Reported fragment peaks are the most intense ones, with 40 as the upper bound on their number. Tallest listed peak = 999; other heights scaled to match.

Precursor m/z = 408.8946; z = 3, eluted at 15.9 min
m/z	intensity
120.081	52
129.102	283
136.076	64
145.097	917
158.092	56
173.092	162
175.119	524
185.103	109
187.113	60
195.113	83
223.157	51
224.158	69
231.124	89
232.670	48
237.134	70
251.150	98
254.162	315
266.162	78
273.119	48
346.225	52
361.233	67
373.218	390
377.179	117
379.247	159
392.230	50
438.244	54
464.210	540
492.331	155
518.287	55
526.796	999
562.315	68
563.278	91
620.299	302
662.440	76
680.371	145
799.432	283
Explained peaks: 175.12: y1 +R, 373.22: y3 +PT, 187.11: y3²⁺, 799.43: y7, 526.80: y9²⁺ +PR, 562.32: y10²⁺ +A, 173.09: b2 +TA, 158.09: y1-NH3, 518.29: y9-NH3²⁺, 145.10: a2, 254.16: PR internal, 438.24: PRPS internal, 680.37: PRPSLE internal
Leading candidate: TAPRPSLEPTR
Estimated confidence: 99%
Runners-up: -
PTMs: none
Molecular formula: C52H89N17O17
Error: -0.2 ppm
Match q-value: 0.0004
Protein match: [Pyruvate dehydrogenase (acetyl-transferring)] kinase isozyme 3, mitochondrial (Pdk3, Q922H2)
Species: Mus musculus
Neutral mass: 1223.662 Da
Order not fixed by the main ion series: P3-R4, P5-E8, P9-T10

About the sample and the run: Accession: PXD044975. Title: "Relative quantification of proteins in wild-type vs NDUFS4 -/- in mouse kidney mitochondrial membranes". Taxon: Mus musculus. Sample conditions: material: kidney mitochondrial membranes; genotype: wild type; health: healthy; time: age 4-5 weeks. Peptides were generated by digestion with trypsin. Setup: Q Exactive HF, HCD.